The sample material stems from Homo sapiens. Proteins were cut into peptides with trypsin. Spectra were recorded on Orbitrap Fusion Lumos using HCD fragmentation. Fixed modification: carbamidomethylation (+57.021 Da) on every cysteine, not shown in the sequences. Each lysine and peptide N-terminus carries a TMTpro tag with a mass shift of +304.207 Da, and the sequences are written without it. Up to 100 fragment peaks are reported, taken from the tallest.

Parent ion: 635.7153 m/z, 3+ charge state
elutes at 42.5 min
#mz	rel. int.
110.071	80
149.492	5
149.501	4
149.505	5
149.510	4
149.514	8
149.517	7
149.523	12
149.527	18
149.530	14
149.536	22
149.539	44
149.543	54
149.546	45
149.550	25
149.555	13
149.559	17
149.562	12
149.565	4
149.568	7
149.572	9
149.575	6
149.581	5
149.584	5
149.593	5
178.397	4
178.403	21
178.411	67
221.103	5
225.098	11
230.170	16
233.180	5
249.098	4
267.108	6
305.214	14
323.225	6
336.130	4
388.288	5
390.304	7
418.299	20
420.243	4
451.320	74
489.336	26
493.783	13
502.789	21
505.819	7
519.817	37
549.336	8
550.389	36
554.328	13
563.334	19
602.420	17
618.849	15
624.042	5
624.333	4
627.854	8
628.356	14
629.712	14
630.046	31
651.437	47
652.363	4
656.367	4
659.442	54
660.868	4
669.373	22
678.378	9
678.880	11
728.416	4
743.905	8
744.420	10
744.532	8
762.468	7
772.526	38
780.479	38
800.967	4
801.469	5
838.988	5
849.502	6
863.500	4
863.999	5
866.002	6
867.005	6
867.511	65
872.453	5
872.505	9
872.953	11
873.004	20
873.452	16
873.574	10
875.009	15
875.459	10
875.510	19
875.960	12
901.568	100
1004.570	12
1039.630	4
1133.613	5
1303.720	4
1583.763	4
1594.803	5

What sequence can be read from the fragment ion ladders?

The uncharged mass of the precursor at m/z 635.7153 (3+) is 1904.124 Da.

y ions, from the C-terminus, starting at water plus a proton (19.018):
y1 451.320: +432.302 = K(+304.21)
y2 550.389: +99.069 = V
y3 651.437: +101.048 = T
y4 780.479: +129.042 = E
y5 867.511: +87.032 = S
y6 1004.570: +137.059 = H
y7 1133.613: +129.043 = E
y9 1303.720: +170.107 = a gap that could be A + V, or G + L/I
MH+ minus the last y ion: 601.41 = unidentified residues

The b series goes from the N-terminus, and its starting value is a proton (1.007):
b1 418.299: +417.292 = L/I with the terminal +304.21
b2 489.336: +71.037 = A
b3 602.420: +113.084 = L/I
b4 659.442: +57.022 = G
b5 772.526: +113.084 = L/I
b6 901.568: +129.042 = E

Match: LALGLEHSETVK, calculated mass 1904.123 Da. The mass differences alone cannot distinguish L from I.

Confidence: almost certain
Peak annotations: 451.320 = y1, 550.389 = y2, 651.437 = y3, 780.479 = y4, 867.511 = y5, 1004.570 = y6, 502.789 = y6 2+, 1133.613 = y7, 1303.720 = y9, 652.363 = y9 2+, 744.420 = y11 2+, 418.299 = b1, 489.336 = b2, 602.420 = b3, 659.442 = b4, 772.526 = b5, 901.568 = b6, 519.817 = b7 2+, 563.334 = b8 2+, 627.854 = b9 2+, 678.378 = b10 2+, 762.468 = y4-H2O, 849.502 = y5-H2O, 493.783 = y6-H2O 2+, 554.328 = b8-H2O 2+, 618.849 = b9-H2O 2+, 669.373 = b10-H2O 2+, 390.304 = a1, 744.532 = a5, 873.574 = a6, 629.712 = prec-H2O 3+, 630.046 = prec-NH3 3+, 225.098 = internal HS, 249.098 = internal EH-H2O, 267.108 = internal EH, 110.071 = immonium H, 305.214 = whole tag, 678.880 = b10 2+ iso1